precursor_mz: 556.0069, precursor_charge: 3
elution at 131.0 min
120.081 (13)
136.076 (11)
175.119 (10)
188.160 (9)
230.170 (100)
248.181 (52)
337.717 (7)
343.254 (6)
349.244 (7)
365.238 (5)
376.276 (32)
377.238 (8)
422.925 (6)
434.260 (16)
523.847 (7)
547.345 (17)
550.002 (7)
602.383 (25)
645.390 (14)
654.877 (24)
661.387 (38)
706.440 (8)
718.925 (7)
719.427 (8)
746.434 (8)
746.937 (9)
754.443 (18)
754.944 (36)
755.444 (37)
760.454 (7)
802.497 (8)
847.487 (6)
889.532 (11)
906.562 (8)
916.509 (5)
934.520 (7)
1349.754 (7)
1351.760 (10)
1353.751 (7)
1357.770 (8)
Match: [TMT6plex]-FGLNVSSISRK[TMT6plex]
ID confidence: high, 99%
PTMs: a TMT 6/10/11-plex tag on the N-terminus and a TMT 6/10/11-plex tag on K11
Calculated mass: 1664.9979 Da
Matched intensity: 52%
Cleavages seen: 8 of 10
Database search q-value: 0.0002
Measured neutral mass: 1664.999 Da
Identified fragments: imm. F (120.08); cleaved tag (230.17); a1 (349.24); y1 (376.28); b1 (377.24); b2 (434.26); b3 (547.35); precursor-H2O^3 (550.00); y3-NH3 (602.38); y10^2 (645.39); b4 (661.39); b5 (760.45); y5-NH3 (802.50); b6 (847.49); y6-NH3 (889.53); y6 (906.56); b7-H2O (916.51); b7 (934.52)

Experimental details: The sample was taken from Homo sapiens. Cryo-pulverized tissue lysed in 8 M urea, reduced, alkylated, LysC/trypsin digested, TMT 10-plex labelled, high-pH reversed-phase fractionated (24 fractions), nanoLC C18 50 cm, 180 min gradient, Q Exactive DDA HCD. Experimental condition: material: lung tissue; clinical group: never-smoker lung adenocarcinoma without EGFR or ALK alteration; extract: tryptic peptides, high-pH reversed-phase fraction, global proteome; fraction: 4. Enzyme: trypsin. The fragmentation method was HCD, and the measurements were made on Q Exactive.